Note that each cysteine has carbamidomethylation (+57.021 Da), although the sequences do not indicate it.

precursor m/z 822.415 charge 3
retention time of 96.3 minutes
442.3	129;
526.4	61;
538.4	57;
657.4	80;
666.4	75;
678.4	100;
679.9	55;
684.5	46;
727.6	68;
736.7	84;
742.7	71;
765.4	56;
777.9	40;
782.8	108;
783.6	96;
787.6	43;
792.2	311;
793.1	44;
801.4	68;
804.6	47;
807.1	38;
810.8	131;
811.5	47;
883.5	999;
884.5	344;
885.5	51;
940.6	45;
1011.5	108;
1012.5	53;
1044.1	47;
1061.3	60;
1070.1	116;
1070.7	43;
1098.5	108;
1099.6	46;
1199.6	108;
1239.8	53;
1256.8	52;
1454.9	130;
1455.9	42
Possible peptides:
  VVKPGGQVVCLETSQPEMFGFR	high
Mods: only the fixed ones | Bonds covered: 12 of 21 | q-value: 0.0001 | Taxon: Bacillus subtilis | Precursor neutral mass: 2464.223 Da | Order taken from the database: V1-K3, P4-G6, C10-E12, P16-E17, G20-R22
What each peak is:
ion	m/z
y4	526.4
y5	657.4
y7	883.5
y7++	442.3
y8	1011.5
y9	1098.5
y10	1199.6
y13++	801.4
y19++	1070.1
b6	538.4
b7	666.4
b8	765.4
b13++	684.5
b14	1454.9
b15++	792.2
b19++	1044.1
b15-H2O++	782.8
y7 iso1	884.5
y9 iso1	1099.6
b14 iso1	1455.9

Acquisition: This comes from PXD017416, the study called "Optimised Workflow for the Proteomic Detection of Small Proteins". This sample is of Bacillus subtilis subsp. subtilis str. 168 origin. The sample: strain: 168 trp+; material: cells; extract: trypsin digest; method: LTQ Orbitrap Elite, CID. Cleavage enzyme: trypsin. Peptide fragmentation: CID. Low-resolution MS/MS; allow 0.5 m/z on fragment masses.